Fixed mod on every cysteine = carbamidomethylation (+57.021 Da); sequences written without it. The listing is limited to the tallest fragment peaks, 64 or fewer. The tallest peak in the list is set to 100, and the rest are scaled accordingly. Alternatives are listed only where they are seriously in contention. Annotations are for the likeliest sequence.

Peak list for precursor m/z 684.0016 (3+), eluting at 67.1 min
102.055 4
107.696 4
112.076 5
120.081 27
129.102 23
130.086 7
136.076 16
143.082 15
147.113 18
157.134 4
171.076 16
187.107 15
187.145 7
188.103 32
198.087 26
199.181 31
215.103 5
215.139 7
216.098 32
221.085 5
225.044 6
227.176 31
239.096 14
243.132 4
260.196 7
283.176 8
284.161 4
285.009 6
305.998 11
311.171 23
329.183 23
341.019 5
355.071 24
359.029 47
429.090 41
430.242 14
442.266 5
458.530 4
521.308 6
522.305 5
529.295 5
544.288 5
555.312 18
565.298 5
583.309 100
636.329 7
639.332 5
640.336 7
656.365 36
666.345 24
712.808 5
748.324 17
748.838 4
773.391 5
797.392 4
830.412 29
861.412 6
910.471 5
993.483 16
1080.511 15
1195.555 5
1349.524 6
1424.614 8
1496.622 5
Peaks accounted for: y1 at 147.113, y2 at 260.196, y4 at 521.308, y5 at 636.329, y6 at 773.391, y7 at 830.412, y8 at 993.483, y9 at 1080.511, y10 at 1195.555, y12 at 1424.614, y12^2+ at 712.808, y13^2+ at 748.324, y15^2+ at 861.412, b2 at 216.098, b3 at 329.183, b4 at 442.266, y1-H2O at 129.102, y1-NH3 at 130.086, b2-H2O at 198.087, b3-H2O at 311.171, a2 at 188.103, imm(F) at 120.081, imm(Y) at 136.076
Ranked matches:
#1 NTILLADNDSYGHDNFLK 99%
Modifications: none | Calculated mass: 2048.9803 Da | Intensity explained: 38% | Backbone bonds with an ion: 14 of 17 | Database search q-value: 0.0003 | From protein: Cell surface protein putative penicillin-binding protein cwp20 (cwp20, Q18BY9) | Position in protein: 177-194 | Taxon: Clostridioides difficile | Measured neutral mass: 2048.983 Da

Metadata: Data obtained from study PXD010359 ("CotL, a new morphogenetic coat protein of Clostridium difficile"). Source species: Clostridioides difficile 630. Sample details: strain: 630; material: spores; extract: total spore proteins, urea 8 M. The protease here was trypsin. The peptide ions were fragmented by HCD; the mass spectrometer was Q Exactive HF.